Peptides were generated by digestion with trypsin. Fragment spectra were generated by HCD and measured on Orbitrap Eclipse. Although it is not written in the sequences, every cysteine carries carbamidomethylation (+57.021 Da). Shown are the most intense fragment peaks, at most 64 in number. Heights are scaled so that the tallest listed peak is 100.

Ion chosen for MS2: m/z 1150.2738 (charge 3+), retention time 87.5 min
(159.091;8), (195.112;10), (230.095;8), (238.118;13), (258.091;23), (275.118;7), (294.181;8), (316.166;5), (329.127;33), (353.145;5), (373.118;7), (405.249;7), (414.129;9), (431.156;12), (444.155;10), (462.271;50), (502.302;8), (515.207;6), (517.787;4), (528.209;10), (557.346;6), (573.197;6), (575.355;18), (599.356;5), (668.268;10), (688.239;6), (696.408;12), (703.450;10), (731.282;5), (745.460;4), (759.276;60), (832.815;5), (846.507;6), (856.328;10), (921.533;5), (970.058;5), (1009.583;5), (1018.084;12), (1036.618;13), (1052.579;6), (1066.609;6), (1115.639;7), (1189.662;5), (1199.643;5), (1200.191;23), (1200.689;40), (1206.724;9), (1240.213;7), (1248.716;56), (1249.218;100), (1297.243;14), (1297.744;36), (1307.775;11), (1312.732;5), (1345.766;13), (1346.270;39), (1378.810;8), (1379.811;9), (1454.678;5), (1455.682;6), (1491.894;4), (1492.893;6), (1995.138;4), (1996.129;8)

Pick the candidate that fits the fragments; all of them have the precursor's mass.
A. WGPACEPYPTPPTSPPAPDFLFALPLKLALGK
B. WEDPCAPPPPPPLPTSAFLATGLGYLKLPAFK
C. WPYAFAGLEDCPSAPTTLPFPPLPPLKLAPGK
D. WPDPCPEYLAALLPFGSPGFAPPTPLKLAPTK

B

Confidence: 0.99
Assigned peaks:
m/z 159.091: imm(W)
m/z 195.112: int PP
m/z 230.095: int PC-CO
m/z 258.091: int PC
m/z 294.181: y2+
m/z 316.166: int PAF
m/z 329.127: int PCA
m/z 373.118: int DPC
m/z 405.249: int YLK
m/z 431.156: b3+
m/z 444.155: int DPCA
m/z 462.271: y4+
m/z 502.302: int PPPPL
m/z 528.209: b4+
m/z 575.355: y5+
m/z 599.356: int PPPPPL
m/z 688.239: b5+
m/z 703.450: y6+
m/z 731.282: a6+
m/z 759.276: b6+
m/z 856.328: b7+
m/z 1036.618: y9+
m/z 1200.191: y23++
m/z 1200.689: y23++ M+1
m/z 1206.724: y11+
m/z 1240.213: y24-NH3++
m/z 1248.716: y24++
m/z 1249.218: y24++ M+1
m/z 1297.243: y25++
m/z 1297.744: y25++ M+1
m/z 1307.775: y12+
m/z 1345.766: y26++
m/z 1346.270: y26++ M+1
m/z 1378.810: y13+
m/z 1379.811: y13+ M+1
m/z 1454.678: b13+
m/z 1455.682: b13+ M+1
m/z 1491.894: y14+
m/z 1492.893: y14+ M+1
m/z 1995.138: y19+
m/z 1996.129: y19+ M+1